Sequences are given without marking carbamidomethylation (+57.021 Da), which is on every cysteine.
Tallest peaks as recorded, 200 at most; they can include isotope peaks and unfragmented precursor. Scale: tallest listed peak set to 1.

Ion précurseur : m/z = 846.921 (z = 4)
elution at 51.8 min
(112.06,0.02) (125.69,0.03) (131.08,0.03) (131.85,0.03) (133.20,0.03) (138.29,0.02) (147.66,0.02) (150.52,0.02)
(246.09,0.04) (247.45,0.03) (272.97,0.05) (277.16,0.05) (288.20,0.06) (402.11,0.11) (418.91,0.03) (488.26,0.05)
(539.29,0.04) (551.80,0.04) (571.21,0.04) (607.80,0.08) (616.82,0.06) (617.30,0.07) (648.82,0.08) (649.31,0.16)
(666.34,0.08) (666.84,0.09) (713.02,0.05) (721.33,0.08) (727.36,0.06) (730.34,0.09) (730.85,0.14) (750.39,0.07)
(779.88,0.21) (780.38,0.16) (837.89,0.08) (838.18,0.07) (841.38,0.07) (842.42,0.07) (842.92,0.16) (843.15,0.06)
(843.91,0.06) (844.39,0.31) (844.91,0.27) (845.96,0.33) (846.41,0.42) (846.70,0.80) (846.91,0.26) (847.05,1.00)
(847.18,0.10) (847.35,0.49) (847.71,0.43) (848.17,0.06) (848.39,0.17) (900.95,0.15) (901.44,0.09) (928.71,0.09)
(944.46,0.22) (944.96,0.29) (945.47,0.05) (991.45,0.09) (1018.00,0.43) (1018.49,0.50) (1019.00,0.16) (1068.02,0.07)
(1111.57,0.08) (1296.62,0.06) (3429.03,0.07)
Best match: LGANGSHIPQTSSVFSIEVYPEDHSELQSVR via the M+1 peak
Estimated probability: 90%
Modifications: none
Theoretical neutral mass: 3382.6430 Da
Explained intensity: 37%
Cleavages seen: 9 of 30
Protein: Dystroglycan 1 (DAG1, Q14118)
Taxon: Homo sapiens
Precursor neutral mass: 3383.655 Da (M+1 peak)
Order not fixed by the main ion series: L1-I8, P9-Q10, T11-V14, P21-R31
Peak assignments: 1296.62 is y(11)+; 648.82 is y(11)++; 730.34 is y(12)++; 779.88 is y(13)++; 844.39 is y(14)++; 900.95 is y(15)++; 944.46 is y(16)++; 1018.00 is y(17)++; 750.39 is b(8)+; 488.26 is b(10)++; 721.33 is y(12)-H2O++; 616.82 is b(13)-H2O++; 617.30 is b(13)-NH3++; 666.34 is b(14)-H2O++; 666.84 is b(14)-NH3++; 842.42 is p-NH3++++; 649.31 is y(11)++ isotope; 730.85 is y(12)++ isotope; 780.38 is y(13)++ isotope; 944.96 is y(16)++ isotope; 945.47 is y(16)++ 2nd isotope; 1018.49 is y(17)++ isotope; 1019.00 is y(17)++ 2nd isotope

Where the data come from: Organism: Homo sapiens. The protease used was trypsin. The fragmentation method was HCD.